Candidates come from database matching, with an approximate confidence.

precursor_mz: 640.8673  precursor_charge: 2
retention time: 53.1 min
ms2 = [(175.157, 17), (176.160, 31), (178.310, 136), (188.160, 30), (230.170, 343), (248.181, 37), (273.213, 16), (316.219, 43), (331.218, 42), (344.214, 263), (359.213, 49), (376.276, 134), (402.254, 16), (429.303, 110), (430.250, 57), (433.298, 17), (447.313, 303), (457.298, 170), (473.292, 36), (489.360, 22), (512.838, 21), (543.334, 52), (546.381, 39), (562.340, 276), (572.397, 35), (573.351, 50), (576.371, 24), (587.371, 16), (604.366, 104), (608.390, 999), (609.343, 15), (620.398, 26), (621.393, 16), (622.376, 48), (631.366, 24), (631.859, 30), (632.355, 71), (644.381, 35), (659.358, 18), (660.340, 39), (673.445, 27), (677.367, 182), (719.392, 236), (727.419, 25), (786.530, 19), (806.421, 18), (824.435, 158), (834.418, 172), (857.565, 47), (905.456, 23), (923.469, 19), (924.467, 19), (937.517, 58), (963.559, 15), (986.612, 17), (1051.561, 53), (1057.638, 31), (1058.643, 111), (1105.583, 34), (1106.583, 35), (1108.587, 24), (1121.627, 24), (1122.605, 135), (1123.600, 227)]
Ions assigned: 376.276 is y1 +K(tmt), 447.313 is y2 +A, 562.340 is y3 +D, 677.367 is y4 +N(deam), 824.435 is y5 +F, 937.517 is y6 +I, 344.214 is b1 +(tmt)-N, 457.298 is b2 +I, 604.366 is b3 +F, 719.392 is b4 +N(deam), 834.418 is b5 +D, 905.456 is b6 +A, 659.358 is y4-18, 660.340 is y4-17, 806.421 is y5-18, 316.219 is a1, 429.303 is a2, 576.371 is a3, 631.859 is precursor-18(2+), 632.355 is precursor-17(2+), 230.170 is cleaved tag
Proposed peptides:
#1 (tmt)-NIFN(deam)DAK(tmt)	0.99
Modifications: a TMT 6/10/11-plex tag on the N-terminus, deamidation on N4 and a TMT 6/10/11-plex tag on K7
Formula: C52[13C]8H95N11[15N]2O17
Theoretical neutral mass: 1279.7178 Da
Precursor mass error: +1.8 ppm
Bond coverage: 6 of 6
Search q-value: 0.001

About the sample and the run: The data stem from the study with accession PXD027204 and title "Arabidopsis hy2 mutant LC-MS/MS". The sample is from Arabidopsis thaliana. Sample conditions: strain: Col-4; material: seedlings; genotype: wild type; medium: half-strength Murashige and Skoog, 1% sucrose, agar; fraction: 5. Cleavage enzyme: trypsin. MS instrument: Orbitrap Fusion Lumos | fragmentation: HCD.